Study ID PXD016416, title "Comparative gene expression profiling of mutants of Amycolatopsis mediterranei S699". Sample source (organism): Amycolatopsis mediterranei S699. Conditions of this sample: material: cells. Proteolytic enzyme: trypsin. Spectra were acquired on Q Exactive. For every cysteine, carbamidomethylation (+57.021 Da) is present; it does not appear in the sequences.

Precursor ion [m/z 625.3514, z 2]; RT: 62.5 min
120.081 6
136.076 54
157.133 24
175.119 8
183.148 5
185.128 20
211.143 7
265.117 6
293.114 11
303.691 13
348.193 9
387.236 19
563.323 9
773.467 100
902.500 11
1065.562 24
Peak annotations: imm(F) at 120.081, imm(Y) at 136.076, a2 at 157.133, y1 at 175.119, PL-CO internal at 183.148, b2 at 185.128, PL internal at 211.143, YE-CO internal at 265.117, YE internal at 293.114, b3 at 348.193, y7^2+ at 387.236, y5 at 563.323, y7 at 773.467, y8 at 902.500, y9 at 1065.562
Best candidate: ALYEPLVAAFR [0.99]
Molecular formula: C60H92N14O15; Explained intensity: 96%; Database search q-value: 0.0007; From protein: Dihydrodipicolinate synthetase (RAM_16450, A0A9R0NW70); Protein positions: 239-249